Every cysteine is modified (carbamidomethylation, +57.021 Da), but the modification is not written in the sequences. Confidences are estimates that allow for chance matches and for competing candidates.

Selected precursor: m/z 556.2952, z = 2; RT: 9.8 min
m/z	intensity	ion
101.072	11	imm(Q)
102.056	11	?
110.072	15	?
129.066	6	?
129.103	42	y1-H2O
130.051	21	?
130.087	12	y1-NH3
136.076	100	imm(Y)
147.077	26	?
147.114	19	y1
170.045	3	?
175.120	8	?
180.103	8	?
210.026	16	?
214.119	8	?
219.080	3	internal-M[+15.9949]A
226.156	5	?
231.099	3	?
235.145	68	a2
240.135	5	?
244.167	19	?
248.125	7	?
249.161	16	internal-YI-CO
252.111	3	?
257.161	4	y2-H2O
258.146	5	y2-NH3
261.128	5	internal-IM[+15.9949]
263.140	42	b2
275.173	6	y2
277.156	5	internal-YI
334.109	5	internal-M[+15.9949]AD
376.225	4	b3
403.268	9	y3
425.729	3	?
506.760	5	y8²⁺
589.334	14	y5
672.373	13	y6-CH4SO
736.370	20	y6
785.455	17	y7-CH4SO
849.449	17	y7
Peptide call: VYIM[+15.9949]ADKQK - firm, 99%
Precursor error: +1.4 ppm; Share of listed intensity explained: 73%; Cleavages seen: 7 of 8; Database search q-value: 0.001; From protein: Green fluorescent protein (GFP, P42212); Cleavage: one end was not made by the enzyme

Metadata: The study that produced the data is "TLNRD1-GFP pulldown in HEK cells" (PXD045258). Source species: Homo sapiens. Recorded for this sample: strain: HEK293T; material: cell lysate; genotype: transient expression of GFP; treatment: GFP bait (control); medium: DMEM with 10% fetal bovine serum; extract: GFP-Trap pulldown. The protein sample was treated with trypsin for digestion. MS/MS on Orbitrap Fusion Lumos, fragmentation by HCD.